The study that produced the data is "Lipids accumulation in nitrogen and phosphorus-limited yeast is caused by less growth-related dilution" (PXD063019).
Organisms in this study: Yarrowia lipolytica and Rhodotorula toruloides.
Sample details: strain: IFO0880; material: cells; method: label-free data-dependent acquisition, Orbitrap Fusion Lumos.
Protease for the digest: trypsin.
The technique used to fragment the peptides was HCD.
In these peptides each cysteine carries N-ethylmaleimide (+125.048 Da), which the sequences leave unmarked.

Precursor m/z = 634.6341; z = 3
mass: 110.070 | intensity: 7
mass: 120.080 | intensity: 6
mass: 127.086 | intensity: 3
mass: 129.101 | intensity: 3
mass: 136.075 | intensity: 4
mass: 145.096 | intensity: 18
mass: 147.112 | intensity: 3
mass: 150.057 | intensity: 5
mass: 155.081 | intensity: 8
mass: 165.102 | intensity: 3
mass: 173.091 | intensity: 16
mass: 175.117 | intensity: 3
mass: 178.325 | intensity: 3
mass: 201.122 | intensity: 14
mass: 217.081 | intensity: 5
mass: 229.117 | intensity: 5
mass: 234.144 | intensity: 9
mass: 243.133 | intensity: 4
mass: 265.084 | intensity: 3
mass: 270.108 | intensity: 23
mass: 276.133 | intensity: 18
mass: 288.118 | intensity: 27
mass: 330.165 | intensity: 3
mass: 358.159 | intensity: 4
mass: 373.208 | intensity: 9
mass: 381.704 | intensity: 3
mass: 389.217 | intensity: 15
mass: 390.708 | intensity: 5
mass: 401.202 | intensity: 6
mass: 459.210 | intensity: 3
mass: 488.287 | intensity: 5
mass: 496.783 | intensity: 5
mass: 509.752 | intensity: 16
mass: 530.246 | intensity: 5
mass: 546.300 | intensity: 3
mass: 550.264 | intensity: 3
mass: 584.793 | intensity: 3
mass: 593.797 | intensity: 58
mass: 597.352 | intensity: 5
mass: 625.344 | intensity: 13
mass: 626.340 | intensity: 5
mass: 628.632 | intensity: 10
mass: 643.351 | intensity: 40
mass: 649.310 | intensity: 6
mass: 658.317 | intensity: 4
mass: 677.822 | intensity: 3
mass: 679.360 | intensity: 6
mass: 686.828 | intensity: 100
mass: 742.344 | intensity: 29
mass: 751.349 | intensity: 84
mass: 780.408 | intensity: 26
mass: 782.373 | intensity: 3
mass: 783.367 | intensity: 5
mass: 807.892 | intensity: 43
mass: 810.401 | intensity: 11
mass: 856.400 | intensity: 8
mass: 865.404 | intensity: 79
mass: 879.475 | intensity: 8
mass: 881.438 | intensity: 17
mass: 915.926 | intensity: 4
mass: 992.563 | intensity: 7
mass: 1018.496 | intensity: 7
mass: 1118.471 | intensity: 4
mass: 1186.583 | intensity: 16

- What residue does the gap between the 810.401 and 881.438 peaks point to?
  The gap equals 71.037 and corresponds to alanine (A), which has a residue mass of 71.037.

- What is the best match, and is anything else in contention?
  ATDLEGEPAHAMSSASLSK
Certainty: very high
Close rivals: none close

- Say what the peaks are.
  110.070 = H immonium | 129.101 = y1-H2O | 145.096 = a2 | 147.112 = y1 | 155.081 = b2-H2O | 173.091 = b2 | 201.122 = internal SL | 217.081 = internal TD | 229.117 = internal DL | 234.144 = y2 | 243.133 = internal LE | 270.108 = b3-H2O | 288.118 = b3 | 330.165 = internal TDL | 358.159 = internal DLE | 373.208 = a4 | 401.202 = b4 | 459.210 = internal TDLE | 509.752 = y10++ | 530.246 = b5 | 584.793 = y12-H2O++ | 593.797 = y12++ | 628.632 = precursor-H2O+++ | 649.310 = y13-H2O++ | 658.317 = y13++ | 677.822 = y14-H2O++ | 679.360 = y7 | 686.828 = y14++ | 742.344 = y15-H2O++ | 751.349 = y15++ | 807.892 = y16++ | 810.401 = y8 | 856.400 = y17-H2O++ | 865.404 = y17++ | 881.438 = y9 | 915.926 = y18++ | 1018.496 = y10 | 1186.583 = y12

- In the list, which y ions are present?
  y1, y2, y7, y8, y9, y10, y12, y13, y14, y15, y16, y17 and y18.

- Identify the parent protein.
  BY PROTMAP: gi|342318908|gb|EGU10864.1| RNA binding protein [Rhodotorula glutinis ATCC 204091] (FGENESH: predicted gene_15.205, A0A0K3CPZ8, Rhodotorula toruloides), residues 302 to 320.

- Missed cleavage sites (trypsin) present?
  No missed sites.

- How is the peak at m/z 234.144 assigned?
  Assignment for m/z 234.144: y2, i.e. the last 2 residues (SK), charge 1+.